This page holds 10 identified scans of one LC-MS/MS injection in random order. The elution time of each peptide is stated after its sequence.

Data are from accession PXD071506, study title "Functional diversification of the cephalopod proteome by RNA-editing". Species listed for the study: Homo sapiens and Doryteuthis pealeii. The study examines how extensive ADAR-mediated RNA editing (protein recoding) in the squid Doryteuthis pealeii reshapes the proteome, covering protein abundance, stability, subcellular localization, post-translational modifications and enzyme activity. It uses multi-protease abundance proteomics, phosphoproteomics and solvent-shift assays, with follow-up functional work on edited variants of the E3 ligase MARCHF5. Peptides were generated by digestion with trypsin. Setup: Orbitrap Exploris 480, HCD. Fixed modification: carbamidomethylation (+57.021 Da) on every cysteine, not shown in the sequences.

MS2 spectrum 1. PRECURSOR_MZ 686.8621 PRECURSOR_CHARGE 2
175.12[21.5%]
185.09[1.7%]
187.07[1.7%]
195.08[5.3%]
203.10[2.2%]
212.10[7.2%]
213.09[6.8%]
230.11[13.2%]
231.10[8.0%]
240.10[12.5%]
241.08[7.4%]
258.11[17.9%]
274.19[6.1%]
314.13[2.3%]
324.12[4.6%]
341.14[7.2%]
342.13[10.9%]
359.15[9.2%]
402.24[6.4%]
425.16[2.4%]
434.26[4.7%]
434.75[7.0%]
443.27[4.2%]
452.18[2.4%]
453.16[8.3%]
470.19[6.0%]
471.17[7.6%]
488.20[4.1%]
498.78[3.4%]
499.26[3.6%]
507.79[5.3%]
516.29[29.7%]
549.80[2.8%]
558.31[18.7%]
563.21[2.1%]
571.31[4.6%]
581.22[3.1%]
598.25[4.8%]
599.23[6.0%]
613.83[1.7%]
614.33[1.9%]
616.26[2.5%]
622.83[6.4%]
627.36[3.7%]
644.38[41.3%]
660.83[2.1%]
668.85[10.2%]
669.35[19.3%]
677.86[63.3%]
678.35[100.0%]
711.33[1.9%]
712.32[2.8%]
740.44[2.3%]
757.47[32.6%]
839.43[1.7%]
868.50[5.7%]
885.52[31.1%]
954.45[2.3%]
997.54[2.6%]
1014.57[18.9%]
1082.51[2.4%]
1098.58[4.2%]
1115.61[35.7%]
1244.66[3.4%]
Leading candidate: QETEQLKNQVR, probability 0.99
Ion assignments: y1 (175.12), internal ET-CO (203.10), internal ET-H2O (213.09), a2 (230.11), internal ET (231.10), b2-H2O (240.10), b2-NH3 (241.08), b2 (258.11), y2 (274.19), b3-H2O (341.14), b3-NH3 (342.13), b3 (359.15), y3 (402.24), y7-NH3^2 (434.75), y7^2 (443.27), b4-H2O (470.19), b4-NH3 (471.17), b4 (488.20), y8-H2O^2 (498.78), y4-NH3 (499.26), y8^2 (507.79), y4 (516.29), y9-NH3^2 (549.80), y9^2 (558.31), b5-H2O (598.25), b5-NH3 (599.23), y10-H2O^2 (613.83), y10-H2O^2 isotope (614.33), b5 (616.26), y10^2 (622.83), y5-NH3 (627.36), y5 (644.38), precursor-H2O^2 (677.86), precursor-NH3^2 (678.35), b6-H2O (711.33), b6-NH3 (712.32), y6-NH3 (740.44), y6 (757.47), b7-H2O (839.43), y7-NH3 (868.50), y7 (885.52), b8-NH3 (954.45), y8-NH3 (997.54), y8 (1014.57), b9-NH3 (1082.51), y9-NH3 (1098.58), y9 (1115.61), y10 (1244.66)
Retention time: 23.9 min

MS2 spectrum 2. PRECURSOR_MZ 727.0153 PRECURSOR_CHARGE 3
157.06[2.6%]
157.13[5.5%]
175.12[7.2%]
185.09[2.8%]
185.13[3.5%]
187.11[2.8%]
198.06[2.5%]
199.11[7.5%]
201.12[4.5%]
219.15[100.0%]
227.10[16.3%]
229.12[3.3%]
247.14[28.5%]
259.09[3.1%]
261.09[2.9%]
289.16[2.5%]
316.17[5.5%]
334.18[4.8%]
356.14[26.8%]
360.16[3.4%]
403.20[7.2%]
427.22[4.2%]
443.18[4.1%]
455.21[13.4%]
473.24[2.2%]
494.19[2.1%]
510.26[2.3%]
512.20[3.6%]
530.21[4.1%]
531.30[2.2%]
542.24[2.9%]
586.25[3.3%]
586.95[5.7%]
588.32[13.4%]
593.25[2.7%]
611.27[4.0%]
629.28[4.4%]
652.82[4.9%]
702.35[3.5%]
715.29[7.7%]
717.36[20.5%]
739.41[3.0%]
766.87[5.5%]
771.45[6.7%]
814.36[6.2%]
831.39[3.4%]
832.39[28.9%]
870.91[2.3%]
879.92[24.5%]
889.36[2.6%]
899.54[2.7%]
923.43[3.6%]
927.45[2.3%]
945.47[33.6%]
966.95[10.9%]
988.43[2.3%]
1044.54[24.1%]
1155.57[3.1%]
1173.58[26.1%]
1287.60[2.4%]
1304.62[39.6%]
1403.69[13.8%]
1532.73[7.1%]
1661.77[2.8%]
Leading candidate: FVSSPEEVMEVIDEGKNNR, probability 0.99
Ion assignments: y1 (175.12), internal SP (185.09), internal VS (187.11), internal PE-CO (199.11), internal EV-CO (201.12), a2 (219.15), internal PE (227.10), internal EV (229.12), b2 (247.14), internal EE (259.09), internal ME (261.09), y2 (289.16), b3-H2O (316.17), b3 (334.18), internal PEE (356.14), internal EVM (360.16), y3 (403.20), internal SPEE (443.18), internal PEEV (455.21), y8^2 (473.24), y4 (531.30), internal PEEVM (586.25), y5 (588.32), y11^2 (652.82), y12^2 (702.35), internal PEEVME (715.29), y6 (717.36), y13^2 (766.87), y14^2 (831.39), y7 (832.39), y15-H2O^2 (870.91), y15^2 (879.92), y16^2 (923.43), y8 (945.47), y17^2 (966.95), y9 (1044.54), y10-H2O (1155.57), y10 (1173.58), y11-NH3 (1287.60), y11 (1304.62), y12 (1403.69), y13 (1532.73), y14 (1661.77)
Retention time: 87.9 min

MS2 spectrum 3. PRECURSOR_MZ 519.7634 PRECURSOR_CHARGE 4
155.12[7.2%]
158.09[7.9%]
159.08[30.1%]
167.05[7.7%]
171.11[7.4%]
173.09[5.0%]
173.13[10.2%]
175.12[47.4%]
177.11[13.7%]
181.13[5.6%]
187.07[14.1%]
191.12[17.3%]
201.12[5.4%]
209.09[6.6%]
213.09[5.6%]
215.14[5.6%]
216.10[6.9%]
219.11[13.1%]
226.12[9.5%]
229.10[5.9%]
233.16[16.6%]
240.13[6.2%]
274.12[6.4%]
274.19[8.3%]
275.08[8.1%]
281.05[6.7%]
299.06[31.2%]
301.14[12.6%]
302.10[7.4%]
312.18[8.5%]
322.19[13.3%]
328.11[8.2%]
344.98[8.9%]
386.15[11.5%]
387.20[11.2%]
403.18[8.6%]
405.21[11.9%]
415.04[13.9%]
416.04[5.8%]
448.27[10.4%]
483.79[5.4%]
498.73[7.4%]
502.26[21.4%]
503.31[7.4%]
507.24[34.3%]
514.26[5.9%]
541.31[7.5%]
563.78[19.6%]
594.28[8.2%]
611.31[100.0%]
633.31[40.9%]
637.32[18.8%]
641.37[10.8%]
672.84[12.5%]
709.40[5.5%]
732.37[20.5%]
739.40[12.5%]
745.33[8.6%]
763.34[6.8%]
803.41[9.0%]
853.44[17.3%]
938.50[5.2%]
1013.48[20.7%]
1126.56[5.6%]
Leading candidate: KFEPMVAFICNKPAMHR, probability 0.99
Ion assignments: y1-NH3 (158.09), internal VA (171.11), y1 (175.12), internal AF-CO (191.12), internal AF (219.11), internal PM (229.10), internal IC (274.12), internal CN (275.08), y2 (312.18), b3-H2O (387.20), internal CNK (403.18), b3 (405.21), y8-NH3^2 (498.73), b4 (502.26), y8^2 (507.24), y4 (514.26), y9^2 (563.78), y5-NH3 (594.28), y5 (611.31), b5 (633.31), y10^2 (637.32), y11^2 (672.84), b6 (732.37), y6 (739.40), b7 (803.41), y7 (853.44), y8 (1013.48), y9 (1126.56)
Retention time: 66.7 min

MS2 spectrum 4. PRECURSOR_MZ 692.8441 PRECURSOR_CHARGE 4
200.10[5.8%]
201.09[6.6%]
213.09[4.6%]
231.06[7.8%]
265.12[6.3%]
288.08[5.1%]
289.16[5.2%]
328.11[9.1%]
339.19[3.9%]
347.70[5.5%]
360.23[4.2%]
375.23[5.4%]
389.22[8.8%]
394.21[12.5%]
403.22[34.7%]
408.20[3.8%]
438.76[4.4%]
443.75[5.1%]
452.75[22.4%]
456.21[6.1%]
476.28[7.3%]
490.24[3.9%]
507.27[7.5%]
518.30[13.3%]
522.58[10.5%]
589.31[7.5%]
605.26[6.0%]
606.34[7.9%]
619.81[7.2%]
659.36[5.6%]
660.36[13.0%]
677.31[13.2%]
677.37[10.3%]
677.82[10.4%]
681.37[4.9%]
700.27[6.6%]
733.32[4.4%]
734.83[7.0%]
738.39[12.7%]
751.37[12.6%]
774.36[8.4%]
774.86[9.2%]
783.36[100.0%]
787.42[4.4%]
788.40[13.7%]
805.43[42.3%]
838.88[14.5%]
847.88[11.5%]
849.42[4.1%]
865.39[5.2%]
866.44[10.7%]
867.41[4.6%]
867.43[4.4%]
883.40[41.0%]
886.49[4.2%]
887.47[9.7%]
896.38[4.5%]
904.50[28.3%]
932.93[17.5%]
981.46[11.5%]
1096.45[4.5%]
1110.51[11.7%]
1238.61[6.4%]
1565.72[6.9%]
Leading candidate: QAAHVVAQVVAEPDDKEDQGYGTGKR, probability 0.99
Ion assignments: b2 (200.10), internal AE (201.09), internal PD (213.09), internal DD (231.06), internal PDD (328.11), b7^2 (339.19), y3 (360.23), b8-H2O^2 (394.21), b8^2 (403.22), b4 (408.20), b9-H2O^2 (443.75), b9^2 (452.75), internal PDDK (456.21), b5-NH3 (490.24), b5 (507.27), y5 (518.30), y14^3 (522.58), b6-NH3 (589.31), b6 (606.34), y11^2 (619.81), b7-H2O (659.36), b7 (677.37), y6 (681.37), internal PDDKED (700.27), y13^2 (734.83), y7 (738.39), y14-H2O^2 (774.36), y14-H2O^2 isotope (774.86), y14^2 (783.36), b8-H2O (787.42), b8-NH3 (788.40), b8 (805.43), y15-H2O^2 (838.88), y15^2 (847.88), y8-NH3 (849.42), y8 (866.44), y16^2 (883.40), b9-H2O (886.49), b9-NH3 (887.47), b9 (904.50), y17^2 (932.93), y10 (1110.51), y11 (1238.61), y14 (1565.72)
Retention time: 43.0 min

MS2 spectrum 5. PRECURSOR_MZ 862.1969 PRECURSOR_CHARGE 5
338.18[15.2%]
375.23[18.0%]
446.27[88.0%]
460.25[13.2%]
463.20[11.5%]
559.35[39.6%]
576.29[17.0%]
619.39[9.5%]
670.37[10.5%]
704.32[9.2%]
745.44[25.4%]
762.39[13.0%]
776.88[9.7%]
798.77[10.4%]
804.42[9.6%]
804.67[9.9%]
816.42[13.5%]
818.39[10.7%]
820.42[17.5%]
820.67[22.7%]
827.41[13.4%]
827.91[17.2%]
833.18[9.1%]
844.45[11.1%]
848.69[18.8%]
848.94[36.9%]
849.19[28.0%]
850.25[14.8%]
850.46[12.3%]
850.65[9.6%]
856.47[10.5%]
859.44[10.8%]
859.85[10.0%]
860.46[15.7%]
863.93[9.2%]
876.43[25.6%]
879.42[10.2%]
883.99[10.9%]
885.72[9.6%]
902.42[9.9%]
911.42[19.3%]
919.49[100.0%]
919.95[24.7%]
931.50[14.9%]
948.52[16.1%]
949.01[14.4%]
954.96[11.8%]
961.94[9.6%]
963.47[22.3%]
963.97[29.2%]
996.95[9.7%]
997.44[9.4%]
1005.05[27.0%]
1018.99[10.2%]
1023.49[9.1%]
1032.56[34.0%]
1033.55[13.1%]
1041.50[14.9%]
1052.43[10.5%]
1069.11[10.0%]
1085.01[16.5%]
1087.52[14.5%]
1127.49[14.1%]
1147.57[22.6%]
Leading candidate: M[Oxidation]TVAHM[Oxidation]WYGGKIVEADTSEDQSNATYNKDTADWIALSR, probability 0.95
Ion assignments: y3 (375.23), y4 (446.27), y5 (559.35), b12^2 (704.32), y6 (745.44), y13^2 (776.88), b14^2 (818.39), y14^2 (827.41), y14^2 isotope (827.91), y7 (860.46), b16-H2O^2 (902.42), b16^2 (911.42), y16^2 (919.95), y8 (931.50), y17-NH3^2 (954.96), b17^2 (961.94), y17^2 (963.47), y17^2 isotope (963.97), b18-NH3^2 (996.95), y18-NH3^2 (1018.99), b8 (1052.43), y19^2 (1085.01), b20^2 (1127.49), y10 (1147.57)
Retention time: 81.5 min

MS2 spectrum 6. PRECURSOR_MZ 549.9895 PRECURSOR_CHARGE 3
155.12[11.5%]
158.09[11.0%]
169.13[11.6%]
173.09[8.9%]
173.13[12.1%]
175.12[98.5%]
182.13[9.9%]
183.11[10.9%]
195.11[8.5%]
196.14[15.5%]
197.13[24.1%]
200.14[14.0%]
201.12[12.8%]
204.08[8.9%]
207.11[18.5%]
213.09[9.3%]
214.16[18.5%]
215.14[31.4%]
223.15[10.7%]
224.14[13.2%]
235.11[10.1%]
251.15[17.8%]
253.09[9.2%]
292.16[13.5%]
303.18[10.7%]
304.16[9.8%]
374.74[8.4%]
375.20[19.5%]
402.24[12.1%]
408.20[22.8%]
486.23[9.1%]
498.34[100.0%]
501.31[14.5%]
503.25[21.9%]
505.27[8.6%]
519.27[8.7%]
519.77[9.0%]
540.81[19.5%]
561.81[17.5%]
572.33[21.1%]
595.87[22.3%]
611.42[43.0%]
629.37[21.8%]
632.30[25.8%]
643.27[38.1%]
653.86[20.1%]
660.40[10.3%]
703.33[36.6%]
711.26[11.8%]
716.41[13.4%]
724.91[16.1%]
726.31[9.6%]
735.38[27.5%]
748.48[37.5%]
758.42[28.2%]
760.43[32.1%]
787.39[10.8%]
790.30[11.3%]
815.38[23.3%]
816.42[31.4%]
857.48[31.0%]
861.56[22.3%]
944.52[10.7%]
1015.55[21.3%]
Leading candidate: KAEEGGSKLHLPIIR, probability 0.99
Ion assignments: y1-NH3 (158.09), y1 (175.12), b2-H2O (182.13), b2-NH3 (183.11), b2 (200.14), y6^2 (374.74), y4 (498.34), b10^2 (519.27), b10^2 isotope (519.77), y11^2 (595.87), y5 (611.42), y12^2 (660.40), y13^2 (724.91), y6 (748.48), y14^2 (760.43), b8 (787.39), y7 (861.56)
Retention time: 50.2 min

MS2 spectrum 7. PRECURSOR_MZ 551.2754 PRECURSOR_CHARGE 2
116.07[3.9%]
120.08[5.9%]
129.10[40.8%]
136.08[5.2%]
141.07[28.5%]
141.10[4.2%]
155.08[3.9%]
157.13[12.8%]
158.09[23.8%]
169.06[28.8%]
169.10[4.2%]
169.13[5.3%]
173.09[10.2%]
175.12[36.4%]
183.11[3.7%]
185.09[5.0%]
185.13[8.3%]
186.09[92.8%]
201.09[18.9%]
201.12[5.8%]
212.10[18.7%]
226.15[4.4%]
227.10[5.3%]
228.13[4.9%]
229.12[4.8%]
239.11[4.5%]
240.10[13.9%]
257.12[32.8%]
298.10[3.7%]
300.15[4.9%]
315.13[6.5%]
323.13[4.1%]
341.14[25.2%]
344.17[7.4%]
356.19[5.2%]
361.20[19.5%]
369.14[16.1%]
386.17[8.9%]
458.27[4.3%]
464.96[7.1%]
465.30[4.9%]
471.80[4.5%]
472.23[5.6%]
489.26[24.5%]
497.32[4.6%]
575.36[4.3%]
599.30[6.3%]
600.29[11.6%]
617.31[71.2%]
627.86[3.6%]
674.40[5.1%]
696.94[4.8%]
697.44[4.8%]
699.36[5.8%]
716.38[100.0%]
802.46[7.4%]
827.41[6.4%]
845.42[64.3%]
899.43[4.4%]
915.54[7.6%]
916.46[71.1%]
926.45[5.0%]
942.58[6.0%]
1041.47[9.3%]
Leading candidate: ANAEVQQWR, probability 0.99
Ion assignments: a2 (158.09), b2-NH3 (169.06), internal AE-CO (173.09), y1 (175.12), b2 (186.09), internal AE (201.09), internal EV-CO (201.12), internal VQ (228.13), internal EV (229.12), b3-H2O (239.11), b3-NH3 (240.10), b3 (257.12), internal AEV (300.15), internal NAE (315.13), y2-NH3 (344.17), internal VQQ (356.19), y2 (361.20), b4-NH3 (369.14), b4 (386.17), y3-NH3 (472.23), y3 (489.26), y4-H2O (599.30), y4-NH3 (600.29), y4 (617.31), y5-NH3 (699.36), y5 (716.38), y6-H2O (827.41), y6 (845.42), y7-NH3 (899.43), y7 (916.46)
Retention time: 37.8 min

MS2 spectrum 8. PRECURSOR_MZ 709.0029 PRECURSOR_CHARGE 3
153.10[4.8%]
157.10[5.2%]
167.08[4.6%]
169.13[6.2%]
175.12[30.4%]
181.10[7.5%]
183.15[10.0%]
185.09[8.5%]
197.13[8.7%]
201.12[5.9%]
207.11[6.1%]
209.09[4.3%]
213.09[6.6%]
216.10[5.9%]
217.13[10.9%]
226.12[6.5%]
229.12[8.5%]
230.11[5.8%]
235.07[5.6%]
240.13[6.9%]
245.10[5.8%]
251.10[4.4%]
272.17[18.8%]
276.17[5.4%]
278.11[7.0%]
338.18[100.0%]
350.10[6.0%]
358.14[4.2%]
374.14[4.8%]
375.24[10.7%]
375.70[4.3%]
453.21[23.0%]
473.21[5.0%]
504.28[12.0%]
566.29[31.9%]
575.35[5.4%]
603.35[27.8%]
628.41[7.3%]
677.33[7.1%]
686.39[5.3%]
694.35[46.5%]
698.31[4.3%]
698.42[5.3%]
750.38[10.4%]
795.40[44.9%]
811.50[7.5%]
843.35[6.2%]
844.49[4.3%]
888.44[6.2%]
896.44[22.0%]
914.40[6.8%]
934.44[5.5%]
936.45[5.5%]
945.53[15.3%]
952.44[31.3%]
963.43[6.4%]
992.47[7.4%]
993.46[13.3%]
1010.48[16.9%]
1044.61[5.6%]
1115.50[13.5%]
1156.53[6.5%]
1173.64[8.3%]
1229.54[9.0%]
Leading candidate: KFVEVM[Oxidation]SDYNTTQIDYR, probability 0.99
Ion assignments: y1 (175.12), internal VE-CO (201.12), internal NT (216.10), internal VE (229.12), internal TQ (230.11), internal M[Oxidation]S (235.07), b2 (276.17), internal YN (278.11), y2 (338.18), internal M[Oxidation]SD (350.10), b3 (375.24), b6^2 (375.70), y3 (453.21), b4 (504.28), y4 (566.29), a5 (575.35), b5 (603.35), y5-NH3 (677.33), b6-CH4SO (686.39), y5 (694.35), b6 (750.38), y6 (795.40), b8-CH4SO (888.44), y7 (896.44), b8-H2O (934.44), b8 (952.44), y8-H2O (992.47), y8-NH3 (993.46), y8 (1010.48), b9 (1115.50), y9-NH3 (1156.53), b10 (1229.54)
Retention time: 63.0 min

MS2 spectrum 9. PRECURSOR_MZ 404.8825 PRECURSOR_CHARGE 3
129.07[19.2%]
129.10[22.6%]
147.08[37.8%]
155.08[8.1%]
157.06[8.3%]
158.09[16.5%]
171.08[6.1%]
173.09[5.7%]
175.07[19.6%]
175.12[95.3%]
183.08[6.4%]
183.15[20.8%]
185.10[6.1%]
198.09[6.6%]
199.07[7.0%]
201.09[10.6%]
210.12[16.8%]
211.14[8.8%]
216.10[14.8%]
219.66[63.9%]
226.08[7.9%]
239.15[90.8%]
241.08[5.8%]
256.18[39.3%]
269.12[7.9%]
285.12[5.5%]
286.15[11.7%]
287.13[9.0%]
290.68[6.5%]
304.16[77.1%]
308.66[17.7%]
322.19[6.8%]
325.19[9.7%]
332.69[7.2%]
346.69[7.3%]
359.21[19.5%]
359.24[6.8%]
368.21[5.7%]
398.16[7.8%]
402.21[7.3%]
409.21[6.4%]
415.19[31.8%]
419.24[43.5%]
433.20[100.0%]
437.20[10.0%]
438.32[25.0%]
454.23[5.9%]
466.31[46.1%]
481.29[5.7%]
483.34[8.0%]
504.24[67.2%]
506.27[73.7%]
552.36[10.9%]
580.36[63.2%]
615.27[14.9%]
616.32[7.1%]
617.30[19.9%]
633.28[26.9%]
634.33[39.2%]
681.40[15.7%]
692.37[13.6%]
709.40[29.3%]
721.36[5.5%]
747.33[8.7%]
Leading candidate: VRPLNEAEER, probability 0.99
Ion assignments: y1-NH3 (158.09), internal EA-CO (173.09), y1 (175.12), internal EA-H2O (183.08), internal PL-CO (183.15), internal EA (201.09), internal PL (211.14), b2-NH3 (239.15), b2 (256.18), y2-H2O (286.15), y2-NH3 (287.13), b5^2 (290.68), y2 (304.16), internal PLN (325.19), b6-NH3^2 (346.69), y3-H2O (415.19), y3 (433.20), a4 (438.32), internal PLNE (454.23), b4 (466.31), internal RPLN (481.29), y4 (504.24), a5 (552.36), b5 (580.36), y5-H2O (615.27), y5 (633.28), a6 (681.40), b6-NH3 (692.37), b6 (709.40), y6 (747.33)
Retention time: 24.9 min

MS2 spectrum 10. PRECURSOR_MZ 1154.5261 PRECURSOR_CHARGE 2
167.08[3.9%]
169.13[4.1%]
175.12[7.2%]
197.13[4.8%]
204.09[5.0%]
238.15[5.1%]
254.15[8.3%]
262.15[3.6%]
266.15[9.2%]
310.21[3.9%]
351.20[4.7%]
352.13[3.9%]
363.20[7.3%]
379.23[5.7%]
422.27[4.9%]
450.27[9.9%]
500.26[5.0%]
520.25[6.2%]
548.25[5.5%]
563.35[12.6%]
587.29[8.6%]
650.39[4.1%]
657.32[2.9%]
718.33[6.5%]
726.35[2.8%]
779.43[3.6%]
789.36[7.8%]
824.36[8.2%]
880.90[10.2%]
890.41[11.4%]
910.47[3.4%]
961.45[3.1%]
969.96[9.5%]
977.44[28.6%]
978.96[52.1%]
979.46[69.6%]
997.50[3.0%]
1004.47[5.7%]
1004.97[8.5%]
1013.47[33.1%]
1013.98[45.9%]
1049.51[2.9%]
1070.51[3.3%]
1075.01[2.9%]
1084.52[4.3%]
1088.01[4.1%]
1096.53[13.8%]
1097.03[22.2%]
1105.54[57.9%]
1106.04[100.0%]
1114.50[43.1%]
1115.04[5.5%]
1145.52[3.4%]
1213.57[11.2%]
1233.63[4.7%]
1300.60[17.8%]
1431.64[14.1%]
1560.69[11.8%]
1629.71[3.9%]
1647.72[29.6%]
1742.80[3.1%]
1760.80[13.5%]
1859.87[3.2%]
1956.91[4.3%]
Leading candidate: ALS[Phospho]PVLSEMSVHSTAMSHTSR, probability 0.99
Ion assignments: internal PV-CO (169.13), y1 (175.12), internal PV (197.13), b3-H3PO4 (254.15), y2 (262.15), internal PVL (310.21), b4-H3PO4 (351.20), b3 (352.13), y3 (363.20), b5-H3PO4 (450.27), y4 (500.26), a5 (520.25), b5 (548.25), b6-H3PO4 (563.35), y5 (587.29), b7-H3PO4 (650.39), internal PVLSEM (657.32), y6 (718.33), b8-H3PO4 (779.43), y7 (789.36), y15^2 (824.36), y16^2 (880.90), y8 (890.41), b9-H3PO4 (910.47), y18-H2O^2 (969.96), y9 (977.44), y18^2 (978.96), y18^2 isotope (979.46), b10-H3PO4 (997.50), y19-H3PO4^2 (1013.47), y19-H3PO4^2 isotope (1013.98), precursor-H3PO4^2 (1105.54), precursor-H3PO4^2 isotope (1106.04), y10 (1114.50), precursor-H2O^2 (1145.52), y11 (1213.57), b12-H3PO4 (1233.63), y12 (1300.60), y13 (1431.64), y14 (1560.69), y15-H2O (1629.71), y15 (1647.72), y16-H2O (1742.80), y16 (1760.80), y17 (1859.87), y18 (1956.91)
Retention time: 74.2 min